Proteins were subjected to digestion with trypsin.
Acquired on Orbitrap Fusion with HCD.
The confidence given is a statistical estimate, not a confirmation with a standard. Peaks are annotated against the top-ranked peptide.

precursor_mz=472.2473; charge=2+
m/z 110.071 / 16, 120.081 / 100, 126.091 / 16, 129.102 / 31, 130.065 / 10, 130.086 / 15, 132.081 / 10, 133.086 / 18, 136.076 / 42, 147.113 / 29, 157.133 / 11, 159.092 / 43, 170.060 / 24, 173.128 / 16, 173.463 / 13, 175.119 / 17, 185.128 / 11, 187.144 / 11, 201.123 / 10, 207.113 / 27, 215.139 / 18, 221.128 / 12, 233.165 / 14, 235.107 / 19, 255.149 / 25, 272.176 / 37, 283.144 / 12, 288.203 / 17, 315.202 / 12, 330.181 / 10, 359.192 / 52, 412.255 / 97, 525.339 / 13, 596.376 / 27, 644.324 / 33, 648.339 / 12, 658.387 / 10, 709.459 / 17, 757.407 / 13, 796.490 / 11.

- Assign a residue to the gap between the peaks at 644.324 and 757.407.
  The residue mass of leucine or isoleucine (L/I) is 113.084, which matches the gap of 113.083.

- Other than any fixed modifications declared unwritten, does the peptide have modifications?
  No reportable modification.

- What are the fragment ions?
  147.113  y1+
359.192  y3+
644.324  y6+
757.407  y7+
129.102  y1-H2O+
130.086  y1-NH3+
272.176  a2+
159.092  immonium W

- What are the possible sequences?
    WLGLDPDK	0.99

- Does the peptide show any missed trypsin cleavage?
  Zero.

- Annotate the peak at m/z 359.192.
  Peak at m/z 359.192, assigned y3+: the last 3 residues (PDK), charge 1+.

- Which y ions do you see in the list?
  y1, y3, y6 and y7.